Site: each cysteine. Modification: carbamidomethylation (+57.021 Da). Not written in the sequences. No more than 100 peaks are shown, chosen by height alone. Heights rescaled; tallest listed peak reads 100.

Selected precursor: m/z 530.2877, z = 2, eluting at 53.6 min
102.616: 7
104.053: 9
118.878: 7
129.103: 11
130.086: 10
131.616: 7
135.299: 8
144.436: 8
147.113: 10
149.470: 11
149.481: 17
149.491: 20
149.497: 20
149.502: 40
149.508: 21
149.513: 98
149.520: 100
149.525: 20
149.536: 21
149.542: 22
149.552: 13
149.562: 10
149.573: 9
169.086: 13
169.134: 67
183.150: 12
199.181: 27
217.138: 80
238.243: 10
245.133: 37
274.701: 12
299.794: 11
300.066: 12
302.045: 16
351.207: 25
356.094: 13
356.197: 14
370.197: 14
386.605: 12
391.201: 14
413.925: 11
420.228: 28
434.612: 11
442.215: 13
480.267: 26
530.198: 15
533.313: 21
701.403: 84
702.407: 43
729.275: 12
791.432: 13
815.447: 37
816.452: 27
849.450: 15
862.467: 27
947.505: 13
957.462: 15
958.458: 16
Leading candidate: LMNPAICLK, near certain, 99%
Molecular formula: C46H82N12O12S2
Monoisotopic mass: 1058.5617 Da
Backbone bonds with an ion: 5 of 8
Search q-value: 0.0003
Organism: Plasmodium berghei
Neutral mass: 1058.561 Da
Peaks accounted for: y1 (147.113); y3 (420.228); y4 (533.313); y6 (701.403); y6++ (351.207); y7 (815.447); b2 (245.133); y1-H2O (129.103); y1-NH3 (130.086); a2 (217.138); internal-PAIC (442.215); Imm-M (104.053); y6 iso1 (702.407); y7 iso1 (816.452)

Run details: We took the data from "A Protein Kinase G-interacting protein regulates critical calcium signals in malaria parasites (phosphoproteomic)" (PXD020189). Source organism: Plasmodium berghei ANKA. The sample: strain: ANKA. Proteins were cut into peptides with trypsin. Mass spectrometer: Orbitrap Fusion Lumos.